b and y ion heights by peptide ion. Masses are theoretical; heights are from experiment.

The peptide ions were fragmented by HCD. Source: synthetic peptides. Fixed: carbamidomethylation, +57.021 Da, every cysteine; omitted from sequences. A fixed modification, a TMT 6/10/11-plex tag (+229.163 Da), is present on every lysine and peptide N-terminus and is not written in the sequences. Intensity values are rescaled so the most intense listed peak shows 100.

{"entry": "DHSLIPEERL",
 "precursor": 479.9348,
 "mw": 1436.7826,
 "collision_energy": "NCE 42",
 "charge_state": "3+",
 "ms2": [
  {"Mz": 132.102, "abundance": 2, "ion": "y1"},
  {"Mz": 241.632, "abundance": 86, "ion": "b2^2"},
  {"Mz": 285.148, "abundance": 71, "ion": "b3^2"},
  {"Mz": 288.203, "abundance": 19, "ion": "y2"},
  {"Mz": 322.174, "abundance": 13, "ion": "y5^2"},
  {"Mz": 341.690, "abundance": 4, "ion": "b4^2"},
  {"Mz": 345.197, "abundance": 57, "ion": "b1"},
  {"Mz": 417.246, "abundance": 48, "ion": "y3"},
  {"Mz": 482.256, "abundance": 77, "ion": "b2"},
  {"Mz": 546.288, "abundance": 28, "ion": "y4"},
  {"Mz": 569.288, "abundance": 91, "ion": "b3"},
  {"Mz": 643.341, "abundance": 100, "ion": "y5"},
  {"Mz": 682.372, "abundance": 19, "ion": "b4"},
  {"Mz": 756.425, "abundance": 9, "ion": "y6"},
  {"Mz": 869.509, "abundance": 1, "ion": "y7"}
]}

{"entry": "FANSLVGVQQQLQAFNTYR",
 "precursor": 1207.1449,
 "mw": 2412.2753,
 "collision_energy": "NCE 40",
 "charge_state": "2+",
 "ms2": [
  {"Mz": 175.119, "abundance": 30, "ion": "y1"},
  {"Mz": 338.182, "abundance": 14, "ion": "y2"},
  {"Mz": 377.239, "abundance": 81, "ion": "b1"},
  {"Mz": 439.230, "abundance": 11, "ion": "y3"},
  {"Mz": 448.276, "abundance": 46, "ion": "b2"},
  {"Mz": 553.273, "abundance": 14, "ion": "y4"},
  {"Mz": 562.319, "abundance": 61, "ion": "b3"},
  {"Mz": 649.351, "abundance": 100, "ion": "b4"},
  {"Mz": 700.341, "abundance": 12, "ion": "y5"},
  {"Mz": 762.435, "abundance": 75, "ion": "b5"},
  {"Mz": 771.378, "abundance": 17, "ion": "y6"},
  {"Mz": 861.503, "abundance": 47, "ion": "b6"},
  {"Mz": 899.437, "abundance": 17, "ion": "y7"},
  {"Mz": 918.525, "abundance": 62, "ion": "b7"},
  {"Mz": 1012.521, "abundance": 16, "ion": "y8"},
  {"Mz": 1017.593, "abundance": 30, "ion": "b8"},
  {"Mz": 1140.580, "abundance": 12, "ion": "y9"},
  {"Mz": 1145.652, "abundance": 15, "ion": "b9"},
  {"Mz": 1268.638, "abundance": 15, "ion": "y10"},
  {"Mz": 1273.710, "abundance": 6, "ion": "b10"},
  {"Mz": 1396.697, "abundance": 22, "ion": "y11"},
  {"Mz": 1401.769, "abundance": 5, "ion": "b11"},
  {"Mz": 1495.765, "abundance": 9, "ion": "y12"},
  {"Mz": 1552.787, "abundance": 53, "ion": "y13"},
  {"Mz": 1651.855, "abundance": 20, "ion": "y14"},
  {"Mz": 1764.939, "abundance": 8, "ion": "y15"},
  {"Mz": 1851.971, "abundance": 7, "ion": "y16"},
  {"Mz": 1966.014, "abundance": 5, "ion": "y17"}
]}

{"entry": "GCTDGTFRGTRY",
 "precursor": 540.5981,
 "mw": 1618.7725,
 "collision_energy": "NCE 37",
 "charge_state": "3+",
 "ms2": [
  {"Mz": 182.081, "abundance": 6, "ion": "y1"},
  {"Mz": 287.192, "abundance": 5, "ion": "b1"},
  {"Mz": 338.182, "abundance": 2, "ion": "y2"},
  {"Mz": 400.214, "abundance": 1, "ion": "y6^2"},
  {"Mz": 447.222, "abundance": 18, "ion": "b2"},
  {"Mz": 479.249, "abundance": 100, "ion": "y8^2"},
  {"Mz": 496.251, "abundance": 25, "ion": "y4"},
  {"Mz": 536.762, "abundance": 2, "ion": "y9^2"},
  {"Mz": 548.270, "abundance": 15, "ion": "b3"},
  {"Mz": 562.771, "abundance": 5, "ion": "b8^2"},
  {"Mz": 587.286, "abundance": 3, "ion": "y10^2"},
  {"Mz": 641.806, "abundance": 10, "ion": "b10^2"},
  {"Mz": 663.297, "abundance": 94, "ion": "b4"},
  {"Mz": 667.301, "abundance": 4, "ion": "y11^2"},
  {"Mz": 720.318, "abundance": 20, "ion": "b5"},
  {"Mz": 821.366, "abundance": 11, "ion": "b6"},
  {"Mz": 957.490, "abundance": 2, "ion": "y8"},
  {"Mz": 968.435, "abundance": 2, "ion": "b7"}
]}

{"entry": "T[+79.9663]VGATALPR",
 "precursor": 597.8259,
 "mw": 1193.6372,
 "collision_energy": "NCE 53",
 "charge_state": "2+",
 "ms2": [
  {"Mz": 175.119, "abundance": 100, "ion": "y1"},
  {"Mz": 272.172, "abundance": 91, "ion": "y2"},
  {"Mz": 385.256, "abundance": 11, "ion": "y3"},
  {"Mz": 411.184, "abundance": 11, "ion": "b1"},
  {"Mz": 456.293, "abundance": 16, "ion": "y4"},
  {"Mz": 510.253, "abundance": 2, "ion": "b2"},
  {"Mz": 557.341, "abundance": 7, "ion": "y5"},
  {"Mz": 567.274, "abundance": 6, "ion": "b3"},
  {"Mz": 628.378, "abundance": 5, "ion": "y6"},
  {"Mz": 638.311, "abundance": 4, "ion": "b4"},
  {"Mz": 685.399, "abundance": 15, "ion": "y7"},
  {"Mz": 784.468, "abundance": 6, "ion": "y8"}
]}

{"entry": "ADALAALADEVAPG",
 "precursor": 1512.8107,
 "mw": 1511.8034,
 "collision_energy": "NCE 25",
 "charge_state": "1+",
 "ms2": [
  {"Mz": 301.207, "abundance": 2, "ion": "b1"},
  {"Mz": 487.271, "abundance": 13, "ion": "b3"},
  {"Mz": 600.355, "abundance": 7, "ion": "b4"},
  {"Mz": 671.393, "abundance": 13, "ion": "b5"},
  {"Mz": 742.430, "abundance": 18, "ion": "b6"},
  {"Mz": 855.514, "abundance": 30, "ion": "b7"},
  {"Mz": 926.551, "abundance": 21, "ion": "b8"},
  {"Mz": 1041.578, "abundance": 26, "ion": "b9"},
  {"Mz": 1170.620, "abundance": 35, "ion": "b10"},
  {"Mz": 1269.689, "abundance": 67, "ion": "b11"},
  {"Mz": 1340.726, "abundance": 100, "ion": "b12"}
]}

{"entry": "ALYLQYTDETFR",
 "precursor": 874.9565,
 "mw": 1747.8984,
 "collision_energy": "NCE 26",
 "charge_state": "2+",
 "ms2": [
  {"Mz": 175.119, "abundance": 31, "ion": "y1"},
  {"Mz": 301.207, "abundance": 58, "ion": "b1"},
  {"Mz": 322.187, "abundance": 5, "ion": "y2"},
  {"Mz": 414.291, "abundance": 63, "ion": "b2"},
  {"Mz": 423.235, "abundance": 29, "ion": "y3"},
  {"Mz": 552.278, "abundance": 100, "ion": "y4"},
  {"Mz": 577.355, "abundance": 53, "ion": "b3"},
  {"Mz": 667.305, "abundance": 6, "ion": "y5"},
  {"Mz": 668.314, "abundance": 3, "ion": "y10^2"},
  {"Mz": 690.439, "abundance": 47, "ion": "b4"},
  {"Mz": 768.352, "abundance": 10, "ion": "y6"},
  {"Mz": 818.497, "abundance": 43, "ion": "b5"},
  {"Mz": 931.416, "abundance": 25, "ion": "y7"},
  {"Mz": 981.561, "abundance": 22, "ion": "b6"},
  {"Mz": 1059.474, "abundance": 27, "ion": "y8"},
  {"Mz": 1082.608, "abundance": 10, "ion": "b7"},
  {"Mz": 1172.558, "abundance": 36, "ion": "y9"},
  {"Mz": 1197.635, "abundance": 56, "ion": "b8"},
  {"Mz": 1326.678, "abundance": 17, "ion": "b9"},
  {"Mz": 1335.622, "abundance": 38, "ion": "y10"},
  {"Mz": 1427.726, "abundance": 10, "ion": "b10"},
  {"Mz": 1448.706, "abundance": 26, "ion": "y11"}
]}

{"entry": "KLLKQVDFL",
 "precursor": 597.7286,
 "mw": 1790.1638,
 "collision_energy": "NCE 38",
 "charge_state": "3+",
 "ms2": [
  {"Mz": 132.102, "abundance": 12, "ion": "y1"},
  {"Mz": 279.170, "abundance": 37, "ion": "y2"},
  {"Mz": 294.218, "abundance": 50, "ion": "b1^2"},
  {"Mz": 350.760, "abundance": 50, "ion": "b2^2"},
  {"Mz": 407.302, "abundance": 50, "ion": "b3^2"},
  {"Mz": 585.931, "abundance": 50, "ion": "b4^2"},
  {"Mz": 587.428, "abundance": 25, "ion": "b1"},
  {"Mz": 649.960, "abundance": 50, "ion": "b5^2"},
  {"Mz": 699.494, "abundance": 25, "ion": "b6^2"},
  {"Mz": 757.008, "abundance": 100, "ion": "b7^2"},
  {"Mz": 978.582, "abundance": 25, "ion": "y6"}
]}

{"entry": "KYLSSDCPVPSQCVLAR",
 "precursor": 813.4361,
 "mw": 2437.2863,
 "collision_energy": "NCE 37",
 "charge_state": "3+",
 "ms2": [
  {"Mz": 175.119, "abundance": 10, "ion": "y1"},
  {"Mz": 246.156, "abundance": 3, "ion": "y2"},
  {"Mz": 294.218, "abundance": 4, "ion": "b1^2"},
  {"Mz": 359.240, "abundance": 3, "ion": "y3"},
  {"Mz": 375.749, "abundance": 10, "ion": "b2^2"},
  {"Mz": 432.291, "abundance": 15, "ion": "b3^2"},
  {"Mz": 458.309, "abundance": 4, "ion": "y4"},
  {"Mz": 465.745, "abundance": 15, "ion": "y8^2"},
  {"Mz": 475.807, "abundance": 10, "ion": "b4^2"},
  {"Mz": 519.323, "abundance": 6, "ion": "b5^2"},
  {"Mz": 576.837, "abundance": 88, "ion": "b6^2"},
  {"Mz": 587.428, "abundance": 6, "ion": "b1"},
  {"Mz": 618.339, "abundance": 6, "ion": "y5"},
  {"Mz": 656.852, "abundance": 64, "ion": "b7^2"},
  {"Mz": 705.379, "abundance": 11, "ion": "b8^2"},
  {"Mz": 746.398, "abundance": 7, "ion": "y6"},
  {"Mz": 750.491, "abundance": 3, "ion": "b2"},
  {"Mz": 754.913, "abundance": 21, "ion": "b9^2"},
  {"Mz": 833.430, "abundance": 14, "ion": "y7"},
  {"Mz": 863.576, "abundance": 3, "ion": "b3"},
  {"Mz": 930.483, "abundance": 100, "ion": "y8"},
  {"Mz": 950.608, "abundance": 3, "ion": "b4"},
  {"Mz": 1029.551, "abundance": 6, "ion": "y9"},
  {"Mz": 1037.640, "abundance": 2, "ion": "b5"},
  {"Mz": 1126.604, "abundance": 19, "ion": "y10"},
  {"Mz": 1152.667, "abundance": 10, "ion": "b6"},
  {"Mz": 1286.634, "abundance": 6, "ion": "y11"},
  {"Mz": 1312.697, "abundance": 6, "ion": "b7"}
]}

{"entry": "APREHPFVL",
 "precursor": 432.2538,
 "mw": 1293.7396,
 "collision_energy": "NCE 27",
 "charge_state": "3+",
 "ms2": [
  {"Mz": 132.102, "abundance": 14, "ion": "y1"},
  {"Mz": 231.170, "abundance": 10, "ion": "y2"},
  {"Mz": 342.206, "abundance": 3, "ion": "b4^2"},
  {"Mz": 410.735, "abundance": 67, "ion": "b5^2"},
  {"Mz": 459.261, "abundance": 10, "ion": "b6^2"},
  {"Mz": 475.292, "abundance": 2, "ion": "y4"},
  {"Mz": 532.796, "abundance": 100, "ion": "b7^2"},
  {"Mz": 582.330, "abundance": 37, "ion": "b8^2"}
]}

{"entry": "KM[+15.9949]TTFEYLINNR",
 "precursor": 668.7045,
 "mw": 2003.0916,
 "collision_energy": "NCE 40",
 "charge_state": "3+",
 "ms2": [
  {"Mz": 175.119, "abundance": 93, "ion": "y1"},
  {"Mz": 289.162, "abundance": 20, "ion": "y2"},
  {"Mz": 294.218, "abundance": 35, "ion": "b1^2"},
  {"Mz": 403.205, "abundance": 35, "ion": "y3"},
  {"Mz": 418.259, "abundance": 7, "ion": "b3^2"},
  {"Mz": 468.783, "abundance": 11, "ion": "b4^2"},
  {"Mz": 516.289, "abundance": 48, "ion": "y4"},
  {"Mz": 542.317, "abundance": 13, "ion": "b5^2"},
  {"Mz": 587.428, "abundance": 13, "ion": "b1"},
  {"Mz": 606.839, "abundance": 70, "ion": "b6^2"},
  {"Mz": 629.373, "abundance": 46, "ion": "y5"},
  {"Mz": 688.370, "abundance": 41, "ion": "b7^2"},
  {"Mz": 744.912, "abundance": 11, "ion": "b8^2"},
  {"Mz": 792.436, "abundance": 83, "ion": "y6"},
  {"Mz": 835.511, "abundance": 4, "ion": "b3"},
  {"Mz": 921.479, "abundance": 43, "ion": "y7"},
  {"Mz": 1068.547, "abundance": 63, "ion": "y8"},
  {"Mz": 1169.595, "abundance": 100, "ion": "y9"},
  {"Mz": 1212.670, "abundance": 4, "ion": "b6"},
  {"Mz": 1270.643, "abundance": 28, "ion": "y10"}
]}

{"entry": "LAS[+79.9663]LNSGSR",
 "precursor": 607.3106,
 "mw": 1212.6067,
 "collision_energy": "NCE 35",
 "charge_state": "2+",
 "ms2": [
  {"Mz": 175.119, "abundance": 84, "ion": "y1"},
  {"Mz": 262.151, "abundance": 11, "ion": "y2"},
  {"Mz": 319.172, "abundance": 27, "ion": "y3"},
  {"Mz": 343.254, "abundance": 100, "ion": "b1"},
  {"Mz": 406.204, "abundance": 36, "ion": "y4"},
  {"Mz": 414.291, "abundance": 53, "ion": "b2"},
  {"Mz": 520.247, "abundance": 24, "ion": "y5"},
  {"Mz": 633.331, "abundance": 65, "ion": "y6"},
  {"Mz": 808.417, "abundance": 5, "ion": "b5"}
]}